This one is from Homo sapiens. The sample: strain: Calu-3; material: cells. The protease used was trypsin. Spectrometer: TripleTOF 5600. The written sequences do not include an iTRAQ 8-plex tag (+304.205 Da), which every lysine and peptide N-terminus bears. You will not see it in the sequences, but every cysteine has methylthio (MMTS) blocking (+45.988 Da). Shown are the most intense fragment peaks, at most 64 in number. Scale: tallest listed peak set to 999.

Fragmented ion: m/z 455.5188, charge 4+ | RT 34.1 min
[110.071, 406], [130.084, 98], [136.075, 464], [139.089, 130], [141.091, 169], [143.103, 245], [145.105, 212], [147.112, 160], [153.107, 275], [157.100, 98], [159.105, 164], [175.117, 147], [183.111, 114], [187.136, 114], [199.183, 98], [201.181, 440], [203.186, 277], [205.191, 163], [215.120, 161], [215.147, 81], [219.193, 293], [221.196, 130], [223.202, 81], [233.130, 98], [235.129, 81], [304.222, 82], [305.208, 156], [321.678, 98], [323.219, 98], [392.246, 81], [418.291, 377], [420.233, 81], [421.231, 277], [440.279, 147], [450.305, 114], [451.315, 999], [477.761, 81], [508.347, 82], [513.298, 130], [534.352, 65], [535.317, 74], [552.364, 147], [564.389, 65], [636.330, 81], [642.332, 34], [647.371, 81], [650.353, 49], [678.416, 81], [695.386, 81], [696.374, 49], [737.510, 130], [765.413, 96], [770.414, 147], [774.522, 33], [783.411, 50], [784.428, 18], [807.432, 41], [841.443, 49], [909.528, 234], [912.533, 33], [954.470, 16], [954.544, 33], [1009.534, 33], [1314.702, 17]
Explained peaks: 451.315: y1 +K, 552.364: y2 +T, 321.678: b3 2+ +AHE, 770.414: b4 +Q, 841.443: b5 +A, 421.231: b5 2+, 954.544: b6 +L, 477.761: b6 2+, 534.352: y2-H2O, 110.071: imm H
Top hit: AHEQALAELTK
Chance of being right: 0.99
Other possibilities: none found
PTMs: only the fixed ones
Monoisotopic mass: 1818.0461 Da
Explained intensity: 25%
Protein match: Superkiller complex protein 2 (SKIC2, Q15477)
Position in protein: 781-791
Taxon: Homo sapiens
Neutral mass: 1818.046 Da